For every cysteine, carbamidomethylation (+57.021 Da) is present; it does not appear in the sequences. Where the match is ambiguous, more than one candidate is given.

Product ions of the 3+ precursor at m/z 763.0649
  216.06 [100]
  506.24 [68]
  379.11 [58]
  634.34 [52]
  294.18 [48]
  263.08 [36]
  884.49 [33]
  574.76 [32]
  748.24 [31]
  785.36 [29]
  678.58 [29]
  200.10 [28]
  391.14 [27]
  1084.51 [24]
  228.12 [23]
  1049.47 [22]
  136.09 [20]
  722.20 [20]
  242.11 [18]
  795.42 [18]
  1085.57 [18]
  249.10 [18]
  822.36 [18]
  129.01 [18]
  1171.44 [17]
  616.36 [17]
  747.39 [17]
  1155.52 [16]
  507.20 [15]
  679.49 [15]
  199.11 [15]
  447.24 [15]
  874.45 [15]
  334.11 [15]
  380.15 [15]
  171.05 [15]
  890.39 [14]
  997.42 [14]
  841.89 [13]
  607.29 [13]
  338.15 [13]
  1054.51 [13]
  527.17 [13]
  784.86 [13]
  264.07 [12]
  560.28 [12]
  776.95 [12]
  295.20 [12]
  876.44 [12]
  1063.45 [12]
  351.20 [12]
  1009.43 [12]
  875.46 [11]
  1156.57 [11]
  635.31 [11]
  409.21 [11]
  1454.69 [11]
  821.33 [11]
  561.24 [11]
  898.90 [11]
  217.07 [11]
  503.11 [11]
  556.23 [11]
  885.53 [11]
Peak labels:
  129.01 y1-H2O
  136.09 imm Y
  199.11 b2-NH3
  216.06 b2
  294.18 y2
  379.11 b3
  380.15 b3 iso1
  391.14 y3-H2O
  409.21 y3
  506.24 y4
  507.20 y4 iso1
  616.36 y5-H2O
  634.34 y5
  635.31 y5 iso1
  747.39 y6
  785.36 y14^2+
  841.89 y15^2+
  884.49 y7
  885.53 y7 iso1
  890.39 b8
  898.90 y16^2+
  997.42 b18^2+ or y8
  1084.51 y9
  1085.57 y9 iso1
  1155.52 y10
  1156.57 y10 iso1
  1454.69 y13
Peptide call: TNYININGNQASLHIKPDFK
P(correct): 99%
Formula: C102H159N29O31 | Theoretical neutral mass: 2286.1757 Da | Protein: Lipoprotein (Tery_0260, Q119T0) | Organism: Trichodesmium erythraeum | Precursor neutral mass: 2286.173 Da | Order not shown by the fragments: T1-N2, N9-Q10, S12-L13, F19-K20

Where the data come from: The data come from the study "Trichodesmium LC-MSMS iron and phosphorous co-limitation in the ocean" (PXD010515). The analysed material came from Trichodesmium erythraeum IMS101. The sample: strain: IMS101. Cleaved with trypsin. Measurements were performed with Orbitrap Fusion as the instrument. Low-resolution MS/MS; allow 0.5 m/z on fragment masses.